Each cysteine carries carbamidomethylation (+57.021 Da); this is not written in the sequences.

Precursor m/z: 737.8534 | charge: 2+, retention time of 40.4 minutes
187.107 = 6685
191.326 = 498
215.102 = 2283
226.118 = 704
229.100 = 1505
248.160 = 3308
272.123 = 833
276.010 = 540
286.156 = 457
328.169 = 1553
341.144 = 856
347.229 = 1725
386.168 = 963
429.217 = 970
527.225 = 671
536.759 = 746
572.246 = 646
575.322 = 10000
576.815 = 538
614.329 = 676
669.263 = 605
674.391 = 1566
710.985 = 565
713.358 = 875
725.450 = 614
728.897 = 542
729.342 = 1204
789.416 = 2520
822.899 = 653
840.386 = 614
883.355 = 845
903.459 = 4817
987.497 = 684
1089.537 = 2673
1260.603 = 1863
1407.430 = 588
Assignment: DVGNWNDVPMVTK 99%
Modified residues: none | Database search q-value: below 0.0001 | From protein: Protein transport protein SEC31 (CTHT_0002660, G0RZE3) | Position in protein: 901-913 | Precursor neutral mass: 1473.692 Da | Stretches of unproven order: D1-V2, P9-M10, T12-K13
Identified fragments:
m/z 575.322: y5
m/z 187.107: a2
m/z 903.459: y8
m/z 248.160: y2
m/z 1089.537: y9
m/z 789.416: y7
m/z 215.102: b2
m/z 1260.603: y11
m/z 347.229: y3
m/z 674.391: y6
m/z 328.169: internal VPM
m/z 229.100: internal PM
m/z 729.342: precursor-NH3^2
m/z 429.217: internal PMVT
m/z 386.168: b4
m/z 883.355: b8-NH3
m/z 272.123: b3
m/z 536.759: y9-NH3^2
m/z 572.246: b5
m/z 669.263: b6-NH3

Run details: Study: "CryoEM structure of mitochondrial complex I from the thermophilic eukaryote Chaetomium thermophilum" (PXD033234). Species: Thermochaetoides thermophila. Mitochondrial complex I was purified from the thermophilic fungus Chaetomium thermophilum for a cryo-EM structure study. A single proteomic run checks the protein composition of the purified complex. Sample conditions: material: purified mitochondrial complex I. Proteins were proteolysed with trypsin. Data were collected with HCD fragmentation on Orbitrap Fusion Lumos.